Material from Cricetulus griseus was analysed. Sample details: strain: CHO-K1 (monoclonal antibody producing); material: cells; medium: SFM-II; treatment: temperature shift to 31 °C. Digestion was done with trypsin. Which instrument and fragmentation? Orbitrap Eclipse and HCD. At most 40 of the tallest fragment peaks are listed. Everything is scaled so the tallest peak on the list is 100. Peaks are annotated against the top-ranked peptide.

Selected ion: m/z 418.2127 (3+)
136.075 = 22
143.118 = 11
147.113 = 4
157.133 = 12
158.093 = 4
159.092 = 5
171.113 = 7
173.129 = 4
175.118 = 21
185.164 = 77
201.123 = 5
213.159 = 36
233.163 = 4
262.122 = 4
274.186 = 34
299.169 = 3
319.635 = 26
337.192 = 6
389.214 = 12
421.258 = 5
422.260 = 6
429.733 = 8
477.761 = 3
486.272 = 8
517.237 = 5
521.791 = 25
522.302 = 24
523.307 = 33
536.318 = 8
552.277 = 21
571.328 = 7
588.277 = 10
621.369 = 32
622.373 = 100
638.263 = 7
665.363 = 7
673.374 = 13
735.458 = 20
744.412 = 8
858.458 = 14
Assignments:
- y_1, 175.118
- y_2, 274.186
- y_3, 389.214
- y_4, 552.277
- y_5, 665.363
- b_4, 517.237
- b_5, 588.277
- y_1-NH3, 158.093
- Imm-Y, 136.075
- Imm-W, 159.092
Peptide call: DKWSALYDVR (prob. 99%)
Monoisotopic mass: 1251.6248 Da; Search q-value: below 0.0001; Measured neutral mass: 1251.616 Da
Probable co-eluting peptide: IVALNAHTFLR (3+, m/z 418.91): b_2 213.159, y_4 536.318, y_5 673.374, y_6 744.412, y_7 858.458